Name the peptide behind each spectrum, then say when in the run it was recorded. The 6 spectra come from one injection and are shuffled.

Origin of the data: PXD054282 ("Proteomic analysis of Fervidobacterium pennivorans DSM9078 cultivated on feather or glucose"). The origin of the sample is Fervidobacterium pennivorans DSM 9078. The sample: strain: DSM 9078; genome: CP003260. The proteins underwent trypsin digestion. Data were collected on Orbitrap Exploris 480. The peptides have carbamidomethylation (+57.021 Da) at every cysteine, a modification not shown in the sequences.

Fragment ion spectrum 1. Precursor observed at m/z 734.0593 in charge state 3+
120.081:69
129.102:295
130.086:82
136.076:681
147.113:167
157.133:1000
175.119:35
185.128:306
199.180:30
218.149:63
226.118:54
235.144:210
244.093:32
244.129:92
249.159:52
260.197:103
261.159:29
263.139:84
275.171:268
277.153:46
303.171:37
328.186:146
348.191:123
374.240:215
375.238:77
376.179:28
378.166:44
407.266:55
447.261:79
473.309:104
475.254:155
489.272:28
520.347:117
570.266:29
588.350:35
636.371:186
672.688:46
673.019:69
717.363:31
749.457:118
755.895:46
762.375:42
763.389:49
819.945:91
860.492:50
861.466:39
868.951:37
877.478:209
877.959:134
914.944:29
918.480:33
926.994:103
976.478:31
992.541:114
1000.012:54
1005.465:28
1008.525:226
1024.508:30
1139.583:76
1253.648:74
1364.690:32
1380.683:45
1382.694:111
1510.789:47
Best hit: AIYVDKKENFDQLYVVGAK
Estimated confidence: very high
Peak assignments: 147.113 = y(1), 218.149 = y(2), 275.171 = y(3), 374.240 = y(4), 473.309 = y(5), 636.371 = y(6), 749.457 = y(7), 992.541 = y(9), 1253.648 = y(11), 1382.694 = y(12), 1510.789 = y(13), 755.895 = y(13)++, 819.945 = y(14)++, 926.994 = y(16)++, 1008.525 = y(17)++, 672.688 = y(17)+++, 185.128 = b(2), 348.191 = b(3), 447.261 = b(4), 129.102 = y(1)-H2O, 130.086 = y(1)-NH3, 860.492 = y(8)-NH3, 1364.690 = y(12)-H2O, 868.951 = y(15)-NH3++, 918.480 = y(16)-NH3++, 1000.012 = y(17)-NH3++, 717.363 = b(12)-H2O++, 157.133 = a(2), 235.144 = internal YV-CO, 244.093 = internal EN, 244.129 = internal DK, 249.159 = internal IY-CO, 263.139 = internal YV, 277.153 = internal IY, 378.166 = internal YVD, 120.081 = immonium F, 136.076 = immonium Y, 673.019 = y(17)+++ 13C
Retention time: 58.0 min

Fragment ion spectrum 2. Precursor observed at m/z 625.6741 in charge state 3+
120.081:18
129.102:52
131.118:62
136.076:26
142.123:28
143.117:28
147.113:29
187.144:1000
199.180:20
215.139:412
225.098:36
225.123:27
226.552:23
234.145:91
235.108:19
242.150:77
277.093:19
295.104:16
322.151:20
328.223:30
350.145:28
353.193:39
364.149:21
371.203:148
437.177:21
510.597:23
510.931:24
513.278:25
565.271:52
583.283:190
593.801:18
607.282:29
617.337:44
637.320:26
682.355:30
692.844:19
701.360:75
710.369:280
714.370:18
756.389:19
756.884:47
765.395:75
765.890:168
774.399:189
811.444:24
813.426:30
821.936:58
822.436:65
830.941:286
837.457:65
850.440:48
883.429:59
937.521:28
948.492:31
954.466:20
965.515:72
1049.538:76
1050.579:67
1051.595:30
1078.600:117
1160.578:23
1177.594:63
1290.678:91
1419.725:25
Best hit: TIIQGELNRPAVPDHSK
Estimated confidence: very high
Peak assignments: 147.113 = y(1), 234.145 = y(2), 371.203 = y(3), 583.283 = y(5), 682.355 = y(6), 850.440 = y(8), 617.337 = y(11)++, 1419.725 = y(13), 710.369 = y(13)++, 774.399 = y(14)++, 830.941 = y(15)++, 215.139 = b(2), 328.223 = b(3), 129.102 = y(1)-H2O, 353.193 = y(3)-H2O, 235.108 = y(4)-NH3++, 565.271 = y(5)-H2O, 701.360 = y(13)-H2O++, 765.395 = y(14)-H2O++, 765.890 = y(14)-NH3++, 821.936 = y(15)-H2O++, 187.144 = a(2), 225.098 = internal HS, 242.150 = internal IQ, 350.145 = internal PDH, 437.177 = internal PDHS, 513.278 = internal ELNR, 822.436 = y(15)-H2O++ 13C
Retention time: 34.3 min

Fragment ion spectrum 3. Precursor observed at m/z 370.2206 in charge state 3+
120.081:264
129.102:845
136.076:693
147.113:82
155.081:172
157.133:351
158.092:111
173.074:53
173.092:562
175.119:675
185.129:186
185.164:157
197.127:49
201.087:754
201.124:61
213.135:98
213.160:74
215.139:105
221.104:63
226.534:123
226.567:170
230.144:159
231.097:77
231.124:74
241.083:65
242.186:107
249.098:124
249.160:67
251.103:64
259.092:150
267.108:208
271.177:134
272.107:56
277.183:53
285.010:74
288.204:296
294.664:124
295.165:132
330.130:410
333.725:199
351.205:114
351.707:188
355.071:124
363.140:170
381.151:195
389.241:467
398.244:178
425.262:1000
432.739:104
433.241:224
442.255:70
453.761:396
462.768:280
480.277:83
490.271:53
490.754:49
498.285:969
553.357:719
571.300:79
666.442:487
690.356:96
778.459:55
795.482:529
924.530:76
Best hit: IAEELKHLR
Estimated confidence: very high
Peak assignments: 175.119 = y(1), 288.204 = y(2), 425.262 = y(3), 213.135 = y(3)++, 553.357 = y(4), 277.183 = y(4)++, 666.442 = y(5), 333.725 = y(5)++, 795.482 = y(6), 398.244 = y(6)++, 924.530 = y(7), 462.768 = y(7)++, 498.285 = y(8)++, 185.129 = b(2), 158.092 = y(1)-NH3, 271.177 = y(2)-NH3, 778.459 = y(6)-NH3, 389.241 = y(6)-H2O++, 453.761 = y(7)-H2O++, 157.133 = a(2), 173.092 = internal AE-CO, 201.087 = internal AE, 231.097 = internal EE-CO, 241.083 = internal EE-H2O, 242.186 = internal LK, 259.092 = internal EE, 330.130 = internal AEE
Retention time: 24.3 min

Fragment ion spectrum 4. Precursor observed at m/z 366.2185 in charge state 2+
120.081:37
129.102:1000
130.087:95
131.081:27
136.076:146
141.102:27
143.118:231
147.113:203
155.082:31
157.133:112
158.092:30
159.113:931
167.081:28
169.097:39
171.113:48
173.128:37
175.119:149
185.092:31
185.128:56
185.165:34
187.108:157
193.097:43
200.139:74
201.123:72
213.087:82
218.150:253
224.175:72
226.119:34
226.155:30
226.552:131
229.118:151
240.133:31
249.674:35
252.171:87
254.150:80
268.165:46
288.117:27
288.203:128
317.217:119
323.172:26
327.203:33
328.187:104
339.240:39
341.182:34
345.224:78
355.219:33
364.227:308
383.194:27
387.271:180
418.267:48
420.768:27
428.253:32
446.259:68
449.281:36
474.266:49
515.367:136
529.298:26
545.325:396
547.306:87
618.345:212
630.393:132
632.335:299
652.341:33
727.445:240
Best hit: IAESLAK
Estimated confidence: high
Next best: SVVEVAK (very low)
The evidence is split between these peptides.
Peak assignments (top candidate): 147.113 = y(1), 218.150 = y(2), 418.267 = y(4), 547.306 = y(5), 618.345 = y(6), 185.128 = b(2), 129.102 = y(1)-H2O, 130.087 = y(1)-NH3, 201.123 = y(2)-NH3, 529.298 = y(5)-H2O, 383.194 = b(4)-H2O, 157.133 = a(2)
Looks chimeric with: AKGLPDKVIR (3+, m/z 366.23): 175.119 = y(1), 200.139 = b(2), 288.203 = y(2), 387.271 = y(3), 515.367 = y(4), 630.393 = y(5), 727.445 = y(6)
Retention time: 20.5 min

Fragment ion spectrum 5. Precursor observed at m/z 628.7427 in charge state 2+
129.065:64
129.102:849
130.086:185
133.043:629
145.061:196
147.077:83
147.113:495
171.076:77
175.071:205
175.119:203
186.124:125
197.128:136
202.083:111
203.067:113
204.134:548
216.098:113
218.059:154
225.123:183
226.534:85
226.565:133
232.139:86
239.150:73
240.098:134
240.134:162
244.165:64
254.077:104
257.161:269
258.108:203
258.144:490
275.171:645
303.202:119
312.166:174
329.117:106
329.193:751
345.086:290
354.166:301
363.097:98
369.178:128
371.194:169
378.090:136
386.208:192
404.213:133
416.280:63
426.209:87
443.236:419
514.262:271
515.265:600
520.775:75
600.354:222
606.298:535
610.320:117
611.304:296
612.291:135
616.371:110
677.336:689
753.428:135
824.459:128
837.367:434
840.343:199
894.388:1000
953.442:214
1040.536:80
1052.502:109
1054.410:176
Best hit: DSCGCAYNPGR
Estimated confidence: very high
Peak assignments: 175.119 = y(1), 232.139 = y(2), 329.193 = y(3), 443.236 = y(4), 606.298 = y(5), 677.336 = y(6), 837.367 = y(7), 894.388 = y(8), 1054.410 = y(9), 203.067 = b(2), 363.097 = b(3), 312.166 = y(3)-NH3, 426.209 = y(4)-NH3, 345.086 = b(3)-H2O, 175.071 = a(2), 378.090 = internal CGC, 133.043 = immonium C(cam)
Looks chimeric with: SGASEAHAELVGK (2+, m/z 628.32): 145.061 = b(2), 147.113 = y(1), 204.134 = y(2), 216.098 = b(3), 303.202 = y(3), 753.428 = y(7), 824.459 = y(8), 840.343 = b(9), 1040.536 = y(10), 1052.502 = b(11)
Retention time: 19.7 min

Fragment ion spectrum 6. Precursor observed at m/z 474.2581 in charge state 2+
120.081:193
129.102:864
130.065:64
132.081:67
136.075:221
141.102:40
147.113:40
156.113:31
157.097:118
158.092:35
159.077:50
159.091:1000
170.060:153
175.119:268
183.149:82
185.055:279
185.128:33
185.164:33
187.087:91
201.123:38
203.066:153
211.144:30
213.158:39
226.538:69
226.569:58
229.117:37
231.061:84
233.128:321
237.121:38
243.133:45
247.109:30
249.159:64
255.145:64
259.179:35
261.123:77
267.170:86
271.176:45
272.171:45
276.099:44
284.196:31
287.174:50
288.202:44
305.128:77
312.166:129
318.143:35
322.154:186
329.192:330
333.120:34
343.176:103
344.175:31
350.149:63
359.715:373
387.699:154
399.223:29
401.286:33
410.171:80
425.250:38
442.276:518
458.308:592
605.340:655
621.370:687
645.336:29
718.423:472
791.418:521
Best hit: GVWYIGPR
Estimated confidence: very high
Peak assignments: 175.119 = y(1), 272.171 = y(2), 329.192 = y(3), 442.276 = y(4), 605.340 = y(5), 791.418 = y(6), 157.097 = b(2), 343.176 = b(3), 158.092 = y(1)-NH3, 255.145 = y(2)-NH3, 312.166 = y(3)-NH3, 425.250 = y(4)-NH3, 387.699 = y(6)-NH3++, 129.102 = a(2), 322.154 = internal WY-CO, 350.149 = internal WY, 136.075 = immonium Y, 159.091 = immonium W
Retention time: 62.0 min